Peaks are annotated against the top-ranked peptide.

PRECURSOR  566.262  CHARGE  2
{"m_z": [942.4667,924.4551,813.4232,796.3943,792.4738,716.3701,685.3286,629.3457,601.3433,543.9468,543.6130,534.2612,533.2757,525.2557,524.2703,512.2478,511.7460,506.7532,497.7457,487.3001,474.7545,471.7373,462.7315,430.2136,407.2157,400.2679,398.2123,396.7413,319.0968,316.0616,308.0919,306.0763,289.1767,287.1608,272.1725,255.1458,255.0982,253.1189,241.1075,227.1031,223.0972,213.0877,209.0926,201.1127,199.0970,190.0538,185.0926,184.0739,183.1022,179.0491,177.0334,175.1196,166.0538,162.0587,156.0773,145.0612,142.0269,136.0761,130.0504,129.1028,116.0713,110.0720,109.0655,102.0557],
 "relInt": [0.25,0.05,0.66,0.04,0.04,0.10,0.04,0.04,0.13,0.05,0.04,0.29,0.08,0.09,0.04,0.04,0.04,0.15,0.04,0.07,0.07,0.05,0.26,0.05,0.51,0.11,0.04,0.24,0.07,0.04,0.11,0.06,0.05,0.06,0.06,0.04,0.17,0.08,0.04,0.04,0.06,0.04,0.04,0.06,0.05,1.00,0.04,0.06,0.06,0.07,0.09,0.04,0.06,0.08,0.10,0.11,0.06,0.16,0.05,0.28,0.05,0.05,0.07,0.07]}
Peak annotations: 400.2679: y3, 487.3001: y4, 601.3433: y5, 716.3701: y6, 813.4232: y7, 407.2157: y7^2+, 942.4667: y8, 471.7373: y8^2+, 190.0538: b1, 319.0968: b2, 129.1028: y1-H2O, 796.3943: y7-NH3, 398.2123: y7-H2O^2+, 924.4551: y8-H2O, 462.7315: y8-H2O^2+, 255.0982: b2-CH4SO, 162.0587: a1, 534.2612: precursor-CH4SO^2+, 185.0926: SP internal, 209.0926: EP-H2O internal, 213.0877: PD internal, 227.1031: EP internal, 102.0557: imm. E
Interpretation: [+42.0106]-M[+15.9949]EPDNSPRK
Probability: 0.99
Modified residues: acetylation on the N-terminus and oxidation on M1 | Explained intensity: 61% | Bond coverage: 6 of 8 | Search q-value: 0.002 | From protein: Protein phosphatase 1 regulatory subunit 1A (Ppp1r1a, Q9ERT9) | Species: Mus musculus | Precursor neutral mass: 1130.509 Da | Residues whose order the peaks leave open: P7-K9

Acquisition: The analysed material came from Mus musculus. Sample details: material: brain; strain: C57BL/KS; genotype: Lepr db/+; health: lean control; time: age 15 weeks. Data were acquired on peptides that had not been treated with a protease. These are HCD spectra.